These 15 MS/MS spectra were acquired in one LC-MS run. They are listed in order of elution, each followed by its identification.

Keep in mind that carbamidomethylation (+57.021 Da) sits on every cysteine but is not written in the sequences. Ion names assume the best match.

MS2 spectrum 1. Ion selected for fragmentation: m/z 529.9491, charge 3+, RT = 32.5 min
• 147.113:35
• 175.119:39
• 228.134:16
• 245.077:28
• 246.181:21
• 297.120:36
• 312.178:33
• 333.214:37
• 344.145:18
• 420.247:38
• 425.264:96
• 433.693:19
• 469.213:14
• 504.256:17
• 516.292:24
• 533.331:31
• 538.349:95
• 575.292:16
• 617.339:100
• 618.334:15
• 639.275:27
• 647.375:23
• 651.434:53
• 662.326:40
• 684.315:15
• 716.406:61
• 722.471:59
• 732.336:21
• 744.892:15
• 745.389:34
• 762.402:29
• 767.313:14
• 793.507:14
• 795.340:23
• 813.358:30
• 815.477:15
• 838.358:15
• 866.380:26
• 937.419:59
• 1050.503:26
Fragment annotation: y(1) = 175.119 | y(2) = 312.178 | y(3) = 425.264 | b(9)(2+) = 433.693 | b(10)(2+) = 469.213 | y(4) = 538.349 | y(5) = 651.434 | y(6) = 722.471 | y(14)(2+) = 744.892 | y(7) = 793.507 | b(8) = 795.340 | b(9) = 866.380 | b(10) = 937.419 | b(11) = 1050.503
Leading candidate: VGNGHSNEAALILHR
Confidence: 99%
Bonds covered: 8 of 14
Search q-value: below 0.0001
Species: Homo sapiens
Stretches of unproven order: G2-E8

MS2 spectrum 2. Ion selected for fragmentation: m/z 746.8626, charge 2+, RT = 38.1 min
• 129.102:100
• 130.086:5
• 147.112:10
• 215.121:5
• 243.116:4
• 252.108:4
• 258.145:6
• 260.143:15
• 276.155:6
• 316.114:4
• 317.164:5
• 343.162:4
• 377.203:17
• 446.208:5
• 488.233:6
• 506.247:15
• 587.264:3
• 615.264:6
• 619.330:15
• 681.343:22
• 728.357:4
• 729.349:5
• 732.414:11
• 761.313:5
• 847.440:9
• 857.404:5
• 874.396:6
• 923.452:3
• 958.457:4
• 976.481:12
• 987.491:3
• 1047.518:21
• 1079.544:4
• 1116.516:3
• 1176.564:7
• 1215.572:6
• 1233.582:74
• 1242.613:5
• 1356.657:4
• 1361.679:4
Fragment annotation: y(1)-18 = 129.102 | y(1)-17 = 130.086 | y(1) = 147.112 | b(2)-17 = 243.116 | y(2)-18 = 258.145 | b(2) = 260.143 | y(2) = 276.155 | internal AED = 316.114 | b(3) = 317.164 | y(3) = 377.203 | b(4) = 446.208 | y(4)-18 = 488.233 | y(4) = 506.247 | y(5) = 619.330 | y(12)(2+) = 681.343 | y(6) = 732.414 | b(7) = 761.313 | y(7) = 847.440 | b(8) = 874.396 | y(8) = 976.481 | y(9) = 1047.518 | b(10) = 1116.516 | y(10) = 1176.564 | y(11)-18 = 1215.572 | y(11) = 1233.582 | y(12) = 1361.679
Leading candidate: MKGEAEDILETEK
Confidence: 99%
Bonds covered: 12 of 12
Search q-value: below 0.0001
Species: Homo sapiens
Stretches of unproven order: none
Likely interfering peptide: HNYGVGESFTVQR [z=2] - b(2) = 252.108 | y(8) = 923.452 | y(10) = 1079.544 | y(11) = 1242.613 | y(12) = 1356.657

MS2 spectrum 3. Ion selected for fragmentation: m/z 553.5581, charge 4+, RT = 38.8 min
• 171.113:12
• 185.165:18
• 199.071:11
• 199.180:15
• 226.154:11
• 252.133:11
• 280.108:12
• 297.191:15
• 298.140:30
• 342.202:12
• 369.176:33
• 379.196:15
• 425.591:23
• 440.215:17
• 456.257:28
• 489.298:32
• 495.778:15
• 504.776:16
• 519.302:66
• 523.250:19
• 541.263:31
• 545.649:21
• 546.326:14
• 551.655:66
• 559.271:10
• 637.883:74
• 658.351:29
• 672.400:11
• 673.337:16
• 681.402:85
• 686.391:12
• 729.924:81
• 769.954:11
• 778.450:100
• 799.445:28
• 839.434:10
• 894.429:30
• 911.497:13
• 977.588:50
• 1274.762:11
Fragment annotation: internal VA = 171.113 | b(2)-18 = 199.071 | internal KP = 226.154 | internal PAK = 297.191 | b(3)-18 = 298.140 | b(4)-18 = 369.176 | internal PPPS = 379.196 | y(12)(3+) = 425.591 | b(5)-18 = 440.215 | y(4) = 456.257 | y(9)(2+) = 489.298 | y(15)(3+) = 519.302 | b(6)-18 = 541.263 | y(16)(3+) = 551.655 | b(6) = 559.271 | y(12)(2+) = 637.883 | y(6) = 681.402 | y(14)(2+) = 729.924 | y(15)(2+) = 778.450 | y(9) = 977.588 | y(12) = 1274.762
Leading candidate: ESVAATPPPSPSLPAKPKPPSR
Confidence: 90%
Bonds covered: 7 of 21
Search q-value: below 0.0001
Species: Homo sapiens
Stretches of unproven order: E1-T6, P9-S10, P11-L13, P14-K16, P17-K18, P19-R22

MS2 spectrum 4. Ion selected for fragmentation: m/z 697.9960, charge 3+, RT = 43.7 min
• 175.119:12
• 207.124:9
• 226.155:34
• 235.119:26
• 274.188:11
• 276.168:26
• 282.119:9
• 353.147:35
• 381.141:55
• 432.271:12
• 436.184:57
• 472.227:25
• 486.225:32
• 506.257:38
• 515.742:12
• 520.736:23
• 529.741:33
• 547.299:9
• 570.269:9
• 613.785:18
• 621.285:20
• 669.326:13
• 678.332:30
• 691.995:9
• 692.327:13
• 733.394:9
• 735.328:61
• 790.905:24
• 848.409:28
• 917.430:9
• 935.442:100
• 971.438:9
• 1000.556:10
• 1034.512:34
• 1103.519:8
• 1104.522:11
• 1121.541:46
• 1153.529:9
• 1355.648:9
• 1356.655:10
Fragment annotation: y(1) = 175.119 | internal PH-28 = 207.124 | internal PK = 226.155 | internal PH = 235.119 | y(2) = 276.168 | a(4) = 353.147 | b(4) = 381.141 | b(9)(2+) = 486.225 | y(4) = 506.257 | b(10)-18(2+) = 520.736 | b(10)(2+) = 529.741 | internal PKPHS = 547.299 | b(11)-18(2+) = 570.269 | b(12)-18(2+) = 613.785 | y(5) = 621.285 | y(12)-18(2+) = 669.326 | y(12)(2+) = 678.332 | parent-18(3+) = 691.995 | parent-17(3+) = 692.327 | y(6) = 735.328 | y(14)(2+) = 790.905 | y(7) = 848.409 | y(8)-18 = 917.430 | y(8) = 935.442 | b(9) = 971.438 | y(9) = 1034.512 | y(10)-17 = 1104.522 | y(10) = 1121.541 | y(12) = 1355.648 | y(12) isotope = 1356.655
Leading candidate: [Gln->pyro-Glu]-QDGPMPKPHSVSLNDTETR
Confidence: 99%
Bonds covered: 12 of 18
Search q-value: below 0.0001
Species: Homo sapiens
Stretches of unproven order: Q1-P4, P6-K7, P8-H9, T16-E17

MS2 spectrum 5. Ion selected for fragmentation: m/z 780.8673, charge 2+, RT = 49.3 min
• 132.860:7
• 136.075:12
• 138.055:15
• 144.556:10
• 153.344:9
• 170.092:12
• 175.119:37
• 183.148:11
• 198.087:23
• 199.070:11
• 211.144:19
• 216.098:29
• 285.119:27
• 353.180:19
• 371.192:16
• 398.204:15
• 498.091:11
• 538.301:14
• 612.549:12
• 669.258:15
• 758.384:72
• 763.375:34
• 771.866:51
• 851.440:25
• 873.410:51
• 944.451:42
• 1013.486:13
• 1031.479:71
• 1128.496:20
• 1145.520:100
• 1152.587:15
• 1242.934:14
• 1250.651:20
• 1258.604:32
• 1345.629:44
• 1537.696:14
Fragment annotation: immonium Y = 136.075 | y(1) = 175.119 | b(2)-18 = 198.087 | b(2)-17 = 199.070 | b(2) = 216.098 | b(3)-18 = 285.119 | b(4)-18 = 398.204 | y(4) = 538.301 | y(6) = 758.384 | parent-18(2+) = 771.866 | y(7) = 873.410 | y(8) = 944.451 | y(9) = 1031.479 | y(10)-17 = 1128.496 | y(10) = 1145.520 | y(11) = 1258.604 | y(12) = 1345.629
Leading candidate: QSSINSADGYSLYR
Confidence: 99%
Bonds covered: 9 of 13
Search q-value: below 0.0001
Species: Homo sapiens
Stretches of unproven order: Q1-S2, G9-Y10, S11-Y13

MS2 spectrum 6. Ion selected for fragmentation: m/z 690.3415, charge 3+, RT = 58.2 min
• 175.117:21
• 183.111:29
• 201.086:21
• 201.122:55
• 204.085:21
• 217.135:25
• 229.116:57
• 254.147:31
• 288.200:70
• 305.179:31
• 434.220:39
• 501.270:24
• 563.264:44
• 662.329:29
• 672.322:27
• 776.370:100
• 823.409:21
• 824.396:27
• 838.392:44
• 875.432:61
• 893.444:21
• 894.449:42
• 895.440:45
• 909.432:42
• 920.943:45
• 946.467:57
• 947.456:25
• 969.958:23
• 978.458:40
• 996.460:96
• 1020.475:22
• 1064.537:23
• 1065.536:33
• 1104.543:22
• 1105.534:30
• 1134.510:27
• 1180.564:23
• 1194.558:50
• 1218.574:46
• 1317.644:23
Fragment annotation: a(2) = 201.122 | b(2) = 229.116 | y(3) = 305.179 | y(4) = 434.220 | y(5) = 563.264 | y(6) = 662.329 | y(7) = 776.370 | y(8) = 875.432 | y(18)(2+) = 920.943 | y(9) = 946.467 | b(9)-18 = 947.456 | y(19)-17(2+) = 969.958 | y(19)(2+) = 978.458 | y(11) = 1104.543 | b(12) = 1194.558 | y(12) = 1218.574 | y(13) = 1317.644
Leading candidate: IDSIADHVNSAAVNVEEGTK
Confidence: 99%
Bonds covered: 12 of 19
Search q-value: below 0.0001
Species: Homo sapiens
Stretches of unproven order: S3-H7, S10-A11, G18-K20

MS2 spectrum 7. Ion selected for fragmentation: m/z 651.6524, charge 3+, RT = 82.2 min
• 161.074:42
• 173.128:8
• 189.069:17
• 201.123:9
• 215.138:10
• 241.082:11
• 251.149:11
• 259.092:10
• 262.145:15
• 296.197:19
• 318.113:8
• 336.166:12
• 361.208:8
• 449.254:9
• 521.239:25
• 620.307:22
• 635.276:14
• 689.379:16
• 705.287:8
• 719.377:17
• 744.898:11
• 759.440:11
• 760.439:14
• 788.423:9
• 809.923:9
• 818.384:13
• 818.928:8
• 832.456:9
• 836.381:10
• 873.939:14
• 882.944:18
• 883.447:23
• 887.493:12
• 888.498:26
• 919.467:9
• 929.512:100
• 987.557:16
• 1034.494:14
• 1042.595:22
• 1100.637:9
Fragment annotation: a(2) = 161.074 | b(2) = 189.069 | internal EE-18 = 241.082 | internal HL = 251.149 | internal EE = 259.092 | b(3) = 318.113 | internal PTH = 336.166 | y(3) = 361.208 | internal PTHL = 449.254 | y(4) = 521.239 | y(5) = 620.307 | y(12)(2+) = 689.379 | y(6) = 719.377 | y(13)-18(2+) = 744.898 | y(7) = 832.456 | y(15)-18(2+) = 873.939 | y(15)(2+) = 882.944 | y(15)(2+) isotope = 883.447 | y(8) = 929.512 | y(9) = 1042.595
Leading candidate: GMEEEPTHLPLVVCVDK
Confidence: 99%
Bonds covered: 10 of 16
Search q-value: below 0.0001
Species: Homo sapiens
Stretches of unproven order: G1-M2, P6-H8, V15-K17

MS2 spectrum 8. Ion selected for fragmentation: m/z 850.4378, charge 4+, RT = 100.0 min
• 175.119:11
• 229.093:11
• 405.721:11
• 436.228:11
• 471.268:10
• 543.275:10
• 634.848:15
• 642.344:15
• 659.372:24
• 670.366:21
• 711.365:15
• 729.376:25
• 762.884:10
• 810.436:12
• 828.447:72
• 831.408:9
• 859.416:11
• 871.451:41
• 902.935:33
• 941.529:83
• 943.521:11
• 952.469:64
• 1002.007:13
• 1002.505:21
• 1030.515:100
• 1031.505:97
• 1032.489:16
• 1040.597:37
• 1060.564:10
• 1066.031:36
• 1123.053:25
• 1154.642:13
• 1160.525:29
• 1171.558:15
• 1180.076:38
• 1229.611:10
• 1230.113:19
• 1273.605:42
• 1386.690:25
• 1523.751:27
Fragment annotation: y(1) = 175.119 | internal NN = 229.093 | b(8)-18(2+) = 405.721 | y(7)(2+) = 436.228 | b(9)(2+) = 471.268 | b(5) = 543.275 | b(12)(2+) = 634.848 | b(6) = 642.344 | y(5) = 659.372 | b(13)(2+) = 670.366 | b(7)-18 = 711.365 | b(7) = 729.376 | b(8)-18 = 810.436 | b(8) = 828.447 | y(14)(2+) = 859.416 | y(7) = 871.451 | y(15)(2+) = 902.935 | b(9) = 941.529 | y(16)(2+) = 952.469 | y(17)(2+) = 1002.007 | y(17)(2+) isotope = 1002.505 | y(18)(2+) = 1030.515 | b(10) = 1040.597 | y(19)(2+) = 1066.031 | y(20)(2+) = 1123.053 | b(11) = 1154.642 | y(9) = 1160.525 | y(21)-17(2+) = 1171.558 | y(21)(2+) = 1180.076 | y(22)(2+) = 1229.611 | y(22)(2+) isotope = 1230.113 | y(10) = 1273.605 | y(11) = 1386.690 | y(12) = 1523.751
Leading candidate: KEVGEVSVLVNNAGVVSGHHLLECPDELIER
Confidence: 99%
Bonds covered: 20 of 30
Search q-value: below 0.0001
Species: Homo sapiens
Stretches of unproven order: K1-E5, G18-H19, E23-C24, P25-D26, E27-E30

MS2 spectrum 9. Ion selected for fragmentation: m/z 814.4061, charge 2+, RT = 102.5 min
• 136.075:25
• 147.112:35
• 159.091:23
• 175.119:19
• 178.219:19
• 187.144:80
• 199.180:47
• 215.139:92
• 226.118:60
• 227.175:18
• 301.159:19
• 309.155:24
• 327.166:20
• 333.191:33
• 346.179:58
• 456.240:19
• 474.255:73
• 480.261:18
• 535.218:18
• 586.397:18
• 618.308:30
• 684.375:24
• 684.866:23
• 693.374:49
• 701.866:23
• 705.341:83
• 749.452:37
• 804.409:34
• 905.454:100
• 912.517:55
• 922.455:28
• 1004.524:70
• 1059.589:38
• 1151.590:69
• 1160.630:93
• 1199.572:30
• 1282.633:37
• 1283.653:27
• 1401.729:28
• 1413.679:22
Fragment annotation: y(1) = 147.112 | a(2) = 187.144 | b(2) = 215.139 | b(3) = 346.179 | y(4)-18 = 456.240 | y(4) = 474.255 | y(6) = 618.308 | y(7) = 705.341 | y(8) = 804.409 | y(9) = 905.454 | y(10) = 1004.524 | y(11) = 1151.590 | y(12) = 1282.633 | y(13) = 1413.679
Leading candidate: TLMMFVTVSGSPTEK
Confidence: 99%
Bonds covered: 10 of 14
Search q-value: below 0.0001
Species: Homo sapiens
Stretches of unproven order: T1-L2, G10-S11, P12-E14

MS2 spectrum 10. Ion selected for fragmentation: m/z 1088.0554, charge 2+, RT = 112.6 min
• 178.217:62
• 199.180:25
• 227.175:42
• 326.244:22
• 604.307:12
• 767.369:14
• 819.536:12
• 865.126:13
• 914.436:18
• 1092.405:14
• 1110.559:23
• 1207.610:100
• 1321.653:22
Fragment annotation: a(2) = 199.180 | b(2) = 227.175 | b(3) = 326.244 | y(10)(2+) = 604.307 | y(6) = 767.369 | y(7) = 914.436 | y(9) = 1110.559 | y(10) = 1207.610 | y(11) = 1321.653
Leading candidate: ILVIDANDNPPVFSQDVYR
Confidence: 90%
Bonds covered: 7 of 18
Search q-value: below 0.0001
Species: Homo sapiens
Stretches of unproven order: I4-D8, P11-V12, S14-R19

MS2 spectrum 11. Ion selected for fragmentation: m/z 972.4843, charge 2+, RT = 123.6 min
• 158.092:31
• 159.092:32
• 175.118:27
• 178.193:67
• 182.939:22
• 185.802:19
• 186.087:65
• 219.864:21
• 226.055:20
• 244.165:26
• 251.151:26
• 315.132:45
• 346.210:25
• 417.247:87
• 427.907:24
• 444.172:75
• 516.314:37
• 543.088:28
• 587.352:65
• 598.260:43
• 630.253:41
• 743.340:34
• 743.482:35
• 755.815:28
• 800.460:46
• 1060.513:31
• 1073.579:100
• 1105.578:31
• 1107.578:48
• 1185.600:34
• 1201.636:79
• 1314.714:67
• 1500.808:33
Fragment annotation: a(2) = 158.092 | immonium W = 159.092 | b(2) = 186.087 | b(3) = 315.132 | y(3) = 346.210 | y(4) = 417.247 | b(4) = 444.172 | y(5) = 516.314 | y(6) = 587.352 | b(5) = 630.253 | b(6) = 743.340 | y(8) = 800.460 | y(10) = 1073.579 | y(11) = 1201.636 | y(12) = 1314.714 | y(13) = 1500.808
Leading candidate: NAEEWLQCINVAVAQAK
Confidence: 99%
Bonds covered: 11 of 16
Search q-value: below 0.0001
Species: Homo sapiens
Stretches of unproven order: N1-A2, C8-I9, N10-V11, Q15-K17

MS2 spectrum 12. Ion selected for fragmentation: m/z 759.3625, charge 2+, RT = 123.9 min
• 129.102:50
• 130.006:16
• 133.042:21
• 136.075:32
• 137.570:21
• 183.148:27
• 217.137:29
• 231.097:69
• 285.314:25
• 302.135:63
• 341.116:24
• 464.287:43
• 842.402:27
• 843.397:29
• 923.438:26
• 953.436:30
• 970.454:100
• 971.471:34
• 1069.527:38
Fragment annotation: b(2) = 231.097 | b(3) = 302.135 | y(6) = 842.402 | y(6) isotope = 843.397 | y(7)-17 = 953.436 | y(7) = 970.454 | y(8) = 1069.527
Leading candidate: TEAFVQFMQNFR
Confidence: 90%
Bonds covered: 5 of 11
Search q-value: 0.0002
Species: Homo sapiens
Stretches of unproven order: T1-E2, F7-R12

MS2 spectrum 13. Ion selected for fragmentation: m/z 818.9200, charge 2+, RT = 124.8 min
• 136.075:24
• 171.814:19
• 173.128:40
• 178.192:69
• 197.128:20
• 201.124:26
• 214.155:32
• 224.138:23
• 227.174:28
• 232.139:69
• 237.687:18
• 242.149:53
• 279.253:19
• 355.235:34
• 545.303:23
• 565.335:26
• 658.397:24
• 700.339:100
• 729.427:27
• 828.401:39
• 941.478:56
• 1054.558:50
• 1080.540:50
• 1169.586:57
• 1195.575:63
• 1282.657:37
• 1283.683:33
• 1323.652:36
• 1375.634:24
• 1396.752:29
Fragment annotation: immonium Y = 136.075 | a(2) = 173.128 | b(2) = 201.124 | internal LIQ = 355.235 | y(4) = 545.303 | y(5) = 658.397 | y(6) = 729.427 | y(9) = 1080.540 | y(10) = 1195.575 | y(11) = 1323.652
Leading candidate: SLIQDGYMALLEQR
Confidence: 99%
Bonds covered: 7 of 13
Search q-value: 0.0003
Species: Homo sapiens
Stretches of unproven order: S1-L2, G6-M8, L11-R14

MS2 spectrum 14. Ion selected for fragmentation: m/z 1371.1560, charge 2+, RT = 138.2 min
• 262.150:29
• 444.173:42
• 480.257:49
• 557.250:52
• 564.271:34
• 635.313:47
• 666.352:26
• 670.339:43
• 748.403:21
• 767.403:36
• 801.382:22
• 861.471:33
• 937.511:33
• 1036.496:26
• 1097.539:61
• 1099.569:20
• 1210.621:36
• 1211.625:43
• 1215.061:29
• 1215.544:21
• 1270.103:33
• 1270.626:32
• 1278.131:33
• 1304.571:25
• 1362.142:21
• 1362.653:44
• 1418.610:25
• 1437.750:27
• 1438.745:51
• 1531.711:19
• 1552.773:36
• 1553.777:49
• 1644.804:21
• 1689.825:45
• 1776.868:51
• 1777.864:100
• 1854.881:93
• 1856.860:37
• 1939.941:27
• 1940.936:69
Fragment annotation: y(2) = 262.150 | y(5) = 564.271 | y(6) = 635.313 | y(7) = 748.403 | y(8) = 861.471 | y(22)(2+) = 1215.061 | y(23)-18(2+) = 1270.103 | y(11) = 1270.626 | parent-18(2+) = 1362.142 | parent-17(2+) = 1362.653 | y(16) = 1854.881
Leading candidate: IAQPSMTASPQTEEFFDLIASSQSR
Confidence: 90%
Bonds covered: 8 of 24
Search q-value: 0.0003
Species: Homo sapiens
Stretches of unproven order: I1-Q3, P4-S9, P10-E14, F15-D17, S21-Q23, S24-R25
Likely interfering peptide: ADQELLMYSHDNIICGITSVAFSR [z=2] - b(4) = 444.173 | y(4) = 480.257 | y(6) = 666.352 | b(6) = 670.339 | y(7) = 767.403 | b(7) = 801.382 | y(9) = 937.511 | y(10) = 1097.539 | y(11) = 1210.621 | y(13) = 1437.750 | y(14) = 1552.773 | y(15) = 1689.825 | y(16) = 1776.868

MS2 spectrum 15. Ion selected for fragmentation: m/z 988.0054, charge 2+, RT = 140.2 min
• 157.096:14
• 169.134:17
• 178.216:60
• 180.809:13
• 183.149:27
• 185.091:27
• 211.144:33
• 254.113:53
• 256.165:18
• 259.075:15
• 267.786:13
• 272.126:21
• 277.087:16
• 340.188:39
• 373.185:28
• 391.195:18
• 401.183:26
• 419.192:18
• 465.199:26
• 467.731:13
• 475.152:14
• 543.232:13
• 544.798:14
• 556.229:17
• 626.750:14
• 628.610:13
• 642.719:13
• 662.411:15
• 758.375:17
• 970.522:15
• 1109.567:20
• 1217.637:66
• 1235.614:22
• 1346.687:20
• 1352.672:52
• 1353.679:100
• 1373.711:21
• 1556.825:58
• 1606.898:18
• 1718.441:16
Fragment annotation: a(2) = 157.096 | b(2) = 185.091 | b(3)-18 = 254.113 | internal AIA = 256.165 | b(3) = 272.126 | internal PLE = 340.188 | a(4) = 391.195 | b(4)-18 = 401.183 | b(4) = 419.192 | internal PDDEV = 556.229 | y(6) = 662.411 | b(7) = 758.375 | y(11) = 1217.637 | y(12) = 1346.687 | y(14) = 1556.825
Leading candidate: SPSFPLEPDDEVFLAIAK
Confidence: 90%
Bonds covered: 6 of 17
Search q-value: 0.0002
Species: Homo sapiens
Stretches of unproven order: S1-P2, P5-L6, P8-V12, F13-K18

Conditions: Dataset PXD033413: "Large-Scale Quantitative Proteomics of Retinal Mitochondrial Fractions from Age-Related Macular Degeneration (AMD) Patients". In terms of species, the sample is from Homo sapiens. Sample details: material: retinal pigment epithelium, organelle-enriched fraction; clinical group: no AMD (Minnesota Grading System stage 1). Cleaved with trypsin. Acquisition was done on Orbitrap Fusion Lumos.